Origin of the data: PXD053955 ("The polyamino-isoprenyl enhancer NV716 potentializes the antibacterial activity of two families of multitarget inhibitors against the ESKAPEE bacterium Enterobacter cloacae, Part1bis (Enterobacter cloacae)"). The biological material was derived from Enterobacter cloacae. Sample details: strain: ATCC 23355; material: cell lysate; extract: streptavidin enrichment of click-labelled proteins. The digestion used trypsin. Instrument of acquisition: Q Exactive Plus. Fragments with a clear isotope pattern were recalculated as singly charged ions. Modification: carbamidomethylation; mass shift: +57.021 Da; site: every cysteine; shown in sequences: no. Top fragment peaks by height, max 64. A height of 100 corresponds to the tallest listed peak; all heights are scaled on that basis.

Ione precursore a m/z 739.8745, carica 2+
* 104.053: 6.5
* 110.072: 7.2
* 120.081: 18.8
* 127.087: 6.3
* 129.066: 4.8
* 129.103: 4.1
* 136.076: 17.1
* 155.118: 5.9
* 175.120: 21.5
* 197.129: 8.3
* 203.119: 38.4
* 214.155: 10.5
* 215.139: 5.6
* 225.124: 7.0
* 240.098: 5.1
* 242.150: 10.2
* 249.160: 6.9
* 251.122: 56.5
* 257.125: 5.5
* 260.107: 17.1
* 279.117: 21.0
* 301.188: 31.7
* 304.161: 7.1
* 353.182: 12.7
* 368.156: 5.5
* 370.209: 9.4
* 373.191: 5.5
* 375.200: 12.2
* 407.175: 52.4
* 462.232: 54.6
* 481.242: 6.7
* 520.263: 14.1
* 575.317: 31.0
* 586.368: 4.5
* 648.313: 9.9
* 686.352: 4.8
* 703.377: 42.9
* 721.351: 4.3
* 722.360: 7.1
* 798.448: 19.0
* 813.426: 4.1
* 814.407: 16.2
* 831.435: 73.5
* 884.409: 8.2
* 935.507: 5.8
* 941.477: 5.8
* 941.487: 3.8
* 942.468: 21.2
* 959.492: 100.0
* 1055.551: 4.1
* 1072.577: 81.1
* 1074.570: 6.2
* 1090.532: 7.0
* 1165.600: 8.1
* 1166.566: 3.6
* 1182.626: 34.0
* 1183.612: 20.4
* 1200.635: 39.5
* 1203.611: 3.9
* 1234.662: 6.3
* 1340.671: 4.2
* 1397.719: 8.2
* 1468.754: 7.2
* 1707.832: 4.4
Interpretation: FMQLQQQISAER, probability 99%
Molecular formula: C63H103N19O20S | Calculated monoisotopic mass: 1477.7347 Da | Share of listed intensity explained: 74% | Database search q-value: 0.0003 | Protein's organism: Enterobacter cloacae | Measured neutral mass: 1477.734 Da
Fragment ions: imm(M) (104.053); imm(F) (120.081); y1 (175.120); internal QL-CO (214.155); internal QL (242.150); a2 (251.122); internal QQ (257.125); internal MQ (260.107); b2 (279.117); y2 (304.161); internal QLQ (370.209); internal MQL (373.191); y3 (375.200); b3 (407.175); y4 (462.232); b4 (520.263); y5 (575.317); b5 (648.313); y6-NH3 (686.352); y6 (703.377); y7-H2O (813.426); y7-NH3 (814.407); y7 (831.435); y8-H2O (941.477); y8-NH3 (942.468); y8 (959.492); y9-NH3 (1055.551); y9 (1072.577); y10-H2O (1182.626); y10-NH3 (1183.612); y10 (1200.635)